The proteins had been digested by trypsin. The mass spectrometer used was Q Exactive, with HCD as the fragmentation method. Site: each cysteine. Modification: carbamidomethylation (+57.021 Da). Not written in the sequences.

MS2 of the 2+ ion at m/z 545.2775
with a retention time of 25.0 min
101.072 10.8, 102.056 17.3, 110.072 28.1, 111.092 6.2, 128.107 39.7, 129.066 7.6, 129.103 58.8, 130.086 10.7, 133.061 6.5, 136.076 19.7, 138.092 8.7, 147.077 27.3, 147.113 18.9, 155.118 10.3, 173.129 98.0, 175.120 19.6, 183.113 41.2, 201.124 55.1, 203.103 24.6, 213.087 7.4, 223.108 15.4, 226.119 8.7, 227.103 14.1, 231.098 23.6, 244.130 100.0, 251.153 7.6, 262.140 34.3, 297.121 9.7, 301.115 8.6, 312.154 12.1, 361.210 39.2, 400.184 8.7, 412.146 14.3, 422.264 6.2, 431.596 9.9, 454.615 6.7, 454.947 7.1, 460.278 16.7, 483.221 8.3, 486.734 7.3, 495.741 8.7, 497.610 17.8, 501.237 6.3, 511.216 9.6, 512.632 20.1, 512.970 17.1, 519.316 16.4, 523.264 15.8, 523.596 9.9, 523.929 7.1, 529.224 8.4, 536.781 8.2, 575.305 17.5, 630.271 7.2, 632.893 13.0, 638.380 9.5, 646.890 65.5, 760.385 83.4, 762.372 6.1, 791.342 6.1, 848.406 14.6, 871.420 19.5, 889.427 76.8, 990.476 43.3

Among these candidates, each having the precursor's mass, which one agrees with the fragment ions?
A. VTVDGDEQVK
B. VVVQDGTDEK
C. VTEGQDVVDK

(C)
b and y ions that find a matching peak: 5 for A, 3 for B and 11 for C.

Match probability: 99%
Peaks accounted for: 101.07 is Imm-Q, 102.06 is Imm-E, 129.10 is y1-H2O, 130.09 is y1-NH3, 147.11 is y1, 173.13 is a2, 183.11 is b2-H2O, 201.12 is b2, 203.10 is internal-TE-CO, 213.09 is internal-TE-H2O, 231.10 is internal-TE, 244.13 is y2-H2O, 262.14 is y2, 301.12 is internal-GQD, 312.15 is b3-H2O, 361.21 is y3, 400.18 is internal-GQDV, 460.28 is y4, 486.73 is y9-H2O²⁺, 495.74 is y9²⁺, 575.31 is y5, 630.27 is b6, 760.39 is y7, 871.42 is y8-H2O, 889.43 is y8, 990.48 is y9